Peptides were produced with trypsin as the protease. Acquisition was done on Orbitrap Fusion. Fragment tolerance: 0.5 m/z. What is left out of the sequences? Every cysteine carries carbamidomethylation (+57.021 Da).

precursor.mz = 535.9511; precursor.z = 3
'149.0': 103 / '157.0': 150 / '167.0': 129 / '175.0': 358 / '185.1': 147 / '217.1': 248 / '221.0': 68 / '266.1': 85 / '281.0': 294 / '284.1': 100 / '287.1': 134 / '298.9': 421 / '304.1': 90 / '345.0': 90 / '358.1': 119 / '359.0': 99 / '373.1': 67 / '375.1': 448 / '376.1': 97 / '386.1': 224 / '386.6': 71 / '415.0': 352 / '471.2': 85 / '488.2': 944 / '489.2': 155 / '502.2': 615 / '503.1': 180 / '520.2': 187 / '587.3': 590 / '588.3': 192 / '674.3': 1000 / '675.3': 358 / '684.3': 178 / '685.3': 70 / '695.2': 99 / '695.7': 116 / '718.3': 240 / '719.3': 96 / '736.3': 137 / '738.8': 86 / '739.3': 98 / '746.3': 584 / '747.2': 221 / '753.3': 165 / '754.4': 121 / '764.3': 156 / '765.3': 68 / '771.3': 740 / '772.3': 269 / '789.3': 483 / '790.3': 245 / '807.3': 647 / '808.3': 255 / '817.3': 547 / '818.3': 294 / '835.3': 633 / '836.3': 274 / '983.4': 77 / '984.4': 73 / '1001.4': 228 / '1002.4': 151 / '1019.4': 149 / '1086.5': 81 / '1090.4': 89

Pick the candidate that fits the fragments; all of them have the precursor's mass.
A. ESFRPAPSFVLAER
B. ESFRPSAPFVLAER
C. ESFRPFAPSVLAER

C
The counts of b and y ions that match are 12 for A, 11 for B and 16 for C.

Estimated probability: 99%
Fragment assignments:
m/z 157.0: y1-H2O+
m/z 175.0: y1+
m/z 217.1: b2+
m/z 304.1: y2+
m/z 358.1: y3-NH3+
m/z 375.1: y3+
m/z 376.1: y3+ iso1
m/z 386.1: y7++
m/z 415.0: y11+++
m/z 471.2: y4-NH3+
m/z 488.2: y4+
m/z 489.2: y4+ iso1
m/z 502.2: b4-H2O+
m/z 520.2: b4+
m/z 587.3: y5+
m/z 588.3: y5+ iso1
m/z 674.3: y6+
m/z 675.3: y6+ iso1
m/z 695.2: y12++
m/z 736.3: a6+
m/z 739.3: y13++
m/z 746.3: b6-H2O+
m/z 753.3: y7-H2O+
m/z 764.3: b6+
m/z 765.3: b6+ iso1
m/z 771.3: y7+
m/z 772.3: y7+ iso1
m/z 817.3: b7-H2O+
m/z 818.3: b7-H2O+ iso1
m/z 835.3: b7+
m/z 836.3: b7+ iso1
m/z 1001.4: b9-H2O+
m/z 1002.4: b9-H2O+ iso1
m/z 1019.4: b9+
m/z 1086.5: y10+